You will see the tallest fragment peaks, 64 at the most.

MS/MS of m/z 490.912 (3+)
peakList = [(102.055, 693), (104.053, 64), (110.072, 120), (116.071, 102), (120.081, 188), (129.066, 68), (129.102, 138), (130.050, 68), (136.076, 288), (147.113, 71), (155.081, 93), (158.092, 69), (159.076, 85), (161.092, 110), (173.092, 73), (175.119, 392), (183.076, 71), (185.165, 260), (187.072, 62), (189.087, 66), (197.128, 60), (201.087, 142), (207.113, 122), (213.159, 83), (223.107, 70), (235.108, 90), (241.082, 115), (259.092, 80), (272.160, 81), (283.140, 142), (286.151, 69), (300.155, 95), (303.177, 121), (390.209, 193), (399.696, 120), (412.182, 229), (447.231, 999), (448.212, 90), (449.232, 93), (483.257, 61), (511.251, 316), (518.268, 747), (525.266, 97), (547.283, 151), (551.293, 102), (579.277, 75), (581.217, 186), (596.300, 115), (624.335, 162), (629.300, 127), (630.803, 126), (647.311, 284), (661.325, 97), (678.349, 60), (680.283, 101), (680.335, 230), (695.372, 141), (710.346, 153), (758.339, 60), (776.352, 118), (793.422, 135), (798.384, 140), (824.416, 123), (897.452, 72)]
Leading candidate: VPANELAEQ[+0.9840]AGSQR
P(correct): 99%
Other possibilities: none in contention
Modified residues: deamidation on Q9; Explained intensity: 59%; Bond coverage: 10 of 13; Organism: Coprothermobacter proteolyticus; Precursor neutral mass: 1469.714 Da; Residues whose order the peaks leave open: V1-P2, A3-E5
Fragment assignments: y1 (175.119); y2 (303.177); y3 (390.209); y4 (447.231); y5 (518.268); y6 (647.311); y7 (776.352); b2 (197.128); b5 (511.251); b6 (624.335); b7 (695.372); b8 (824.416); y1-NH3 (158.092); y2-NH3 (286.151); y6-H2O (629.300); y7-H2O (758.339); b7-NH3 (678.349); a5 (483.257); internal-AG (129.066); internal-AE-CO (173.092); internal-AE-H2O (183.076); internal-AE (201.087); internal-EQ[+0.9840]-H2O (241.082); internal-EQ[+0.9840] (259.092); internal-PAN (283.140); internal-PANE (412.182); internal-PANEL (525.266); internal-PANELA (596.300); immonium E (102.055)

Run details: The sample: organism: SEM1b microbial consortium (Ruminiclostridium thermocellum, Coprothermobacter proteolyticus, Methanothermobacter thermautotrophicus and others); material: cells from culture; medium: spruce cellulose medium; time: 13 h. Proteins were cut into peptides with trypsin. Instrument used: Q Exactive. Fragmentation used: HCD.